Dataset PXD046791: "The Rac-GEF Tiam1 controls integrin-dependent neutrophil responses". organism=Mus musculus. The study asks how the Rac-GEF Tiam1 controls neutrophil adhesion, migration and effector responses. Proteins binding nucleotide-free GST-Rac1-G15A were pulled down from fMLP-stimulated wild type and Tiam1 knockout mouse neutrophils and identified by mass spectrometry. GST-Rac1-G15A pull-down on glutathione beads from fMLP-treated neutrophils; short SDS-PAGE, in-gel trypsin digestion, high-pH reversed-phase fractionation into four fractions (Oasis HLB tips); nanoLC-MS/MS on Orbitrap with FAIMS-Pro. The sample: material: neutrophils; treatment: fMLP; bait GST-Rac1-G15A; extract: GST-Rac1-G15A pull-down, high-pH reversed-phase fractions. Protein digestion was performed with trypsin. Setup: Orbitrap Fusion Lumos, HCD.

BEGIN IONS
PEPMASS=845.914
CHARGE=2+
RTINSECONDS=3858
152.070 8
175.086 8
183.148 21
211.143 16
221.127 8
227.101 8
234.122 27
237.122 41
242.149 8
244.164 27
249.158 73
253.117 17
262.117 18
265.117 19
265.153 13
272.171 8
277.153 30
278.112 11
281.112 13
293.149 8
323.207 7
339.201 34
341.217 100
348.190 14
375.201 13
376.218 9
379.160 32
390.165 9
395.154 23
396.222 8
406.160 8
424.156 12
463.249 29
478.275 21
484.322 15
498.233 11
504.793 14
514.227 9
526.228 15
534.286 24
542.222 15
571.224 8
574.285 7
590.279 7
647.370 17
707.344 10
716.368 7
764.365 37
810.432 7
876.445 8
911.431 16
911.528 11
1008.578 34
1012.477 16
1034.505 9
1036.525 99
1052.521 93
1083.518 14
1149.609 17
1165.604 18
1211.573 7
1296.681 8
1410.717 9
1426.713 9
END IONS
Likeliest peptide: TYNFLP(+15.99)EYLASTQK
ID confidence: 65%
Other contenders: none in contention
Measured neutral mass: 1689.813 Da
Fragment assignments: {"237.122": "a2", "265.117": "b2", "348.190": "int YLA", "375.201": "int NFL", "376.218": "y3", "379.160": "b3", "406.160": "int P(+15.99)EY", "463.249": "y4", "498.233": "a4", "526.228": "b4", "534.286": "y5", "590.279": "int P(+15.99)EYLA", "647.370": "y6", "810.432": "y7", "1034.505": "y9-H2O", "1052.521": "y9", "1165.604": "y10", "1426.713": "y12"}